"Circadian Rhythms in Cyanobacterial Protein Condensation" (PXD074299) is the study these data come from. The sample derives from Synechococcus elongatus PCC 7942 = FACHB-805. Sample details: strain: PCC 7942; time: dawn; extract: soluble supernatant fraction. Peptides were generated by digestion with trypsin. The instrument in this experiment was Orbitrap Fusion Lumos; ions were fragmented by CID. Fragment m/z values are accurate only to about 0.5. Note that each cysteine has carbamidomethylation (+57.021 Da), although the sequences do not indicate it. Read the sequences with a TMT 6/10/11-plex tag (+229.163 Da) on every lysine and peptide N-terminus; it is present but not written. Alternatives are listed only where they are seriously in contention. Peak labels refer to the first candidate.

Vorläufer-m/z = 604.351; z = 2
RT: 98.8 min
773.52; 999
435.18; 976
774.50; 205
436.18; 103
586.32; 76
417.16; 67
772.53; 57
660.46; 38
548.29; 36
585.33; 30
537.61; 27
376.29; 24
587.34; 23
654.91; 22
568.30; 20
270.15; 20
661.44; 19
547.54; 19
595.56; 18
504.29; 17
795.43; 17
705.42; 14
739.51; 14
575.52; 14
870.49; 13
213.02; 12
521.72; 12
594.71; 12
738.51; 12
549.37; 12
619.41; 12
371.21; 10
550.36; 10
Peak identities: 435.18: y4, 548.29: y5, 660.46: b4, 773.52: b5, 417.16: y4-H2O, 436.18: y4 isotope, 549.37: y5 isotope, 774.50: b5 isotope
Candidate: AFVLIPDGF
Assignment confidence: 0.98
Modified residues: only the fixed ones; Molecular formula: C57[13C]4H91N10[15N]O14; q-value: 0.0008; From protein: Threonine synthase (Synpcc7942_2612, Q31JX7); Residues: 119-127; Protein's organism: Synechococcus elongatus; Peptide ends: one end was not made by the enzyme